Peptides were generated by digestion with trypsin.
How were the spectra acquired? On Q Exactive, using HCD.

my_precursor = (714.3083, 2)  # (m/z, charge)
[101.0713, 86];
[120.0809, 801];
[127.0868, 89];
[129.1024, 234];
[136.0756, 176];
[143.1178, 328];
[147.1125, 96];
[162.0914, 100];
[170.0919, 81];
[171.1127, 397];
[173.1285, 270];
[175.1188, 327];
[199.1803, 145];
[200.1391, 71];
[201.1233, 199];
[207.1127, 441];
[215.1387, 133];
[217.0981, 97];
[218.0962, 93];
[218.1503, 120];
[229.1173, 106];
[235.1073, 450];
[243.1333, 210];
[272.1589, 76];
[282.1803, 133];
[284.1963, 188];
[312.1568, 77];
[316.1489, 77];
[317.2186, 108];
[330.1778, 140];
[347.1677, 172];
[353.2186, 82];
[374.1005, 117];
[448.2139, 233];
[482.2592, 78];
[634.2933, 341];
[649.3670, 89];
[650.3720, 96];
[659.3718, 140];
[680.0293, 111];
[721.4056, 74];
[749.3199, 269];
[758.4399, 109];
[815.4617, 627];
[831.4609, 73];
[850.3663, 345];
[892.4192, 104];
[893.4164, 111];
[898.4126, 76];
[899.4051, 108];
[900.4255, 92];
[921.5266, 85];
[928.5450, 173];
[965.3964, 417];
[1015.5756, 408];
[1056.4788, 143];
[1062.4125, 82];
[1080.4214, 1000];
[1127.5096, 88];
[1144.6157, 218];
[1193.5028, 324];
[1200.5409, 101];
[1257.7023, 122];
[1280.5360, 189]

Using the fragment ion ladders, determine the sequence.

Converting the precursor at m/z 714.3083 (2+) to neutral mass gives 1426.602 Da.

y series | from C-terminus | start H2O + H+ (19.018):
y1 175.1188: +156.1010 = R
y3 347.1677: +172.0489 = tentatively D + G, order unknown
y4 448.2139: +101.0462 = T
y5 634.2933: +186.0794 = W
y6 749.3199: +115.0266 = D
y7 850.3663: +101.0464 = T
y8 965.3964: +115.0301 = D
y9 1080.4214: +115.0250 = D
y10 1193.5028: +113.0814 = L/I
y11 1280.5360: +87.0332 = S
From the last y ion up to MH+: 147.07 = F

That gives FSLDDTDWT[gap 172.0489]R; these steps do not settle the rest. L is written for L/I.

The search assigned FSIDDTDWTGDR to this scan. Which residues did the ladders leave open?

172.0489 Da is GD, whose residues add up to 172.048.
Total: 1426.600 Da calculated, 1426.602 Da from the precursor.

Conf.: high
Fragment ions:
y1: 175.1188
y3: 347.1677
y4: 448.2139
y5: 634.2933
y6: 749.3199
y7: 850.3663
y8: 965.3964
y9: 1080.4214
y10: 1193.5028
y11: 1280.5360
b2: 235.1073
y9-H2O: 1062.4125
b2-H2O: 217.0981
b3-H2O: 330.1778
a2: 207.1127
internal SI-CO: 173.1285
internal SI: 201.1233
internal ID: 229.1173
internal SID: 316.1489
imm. F: 120.0809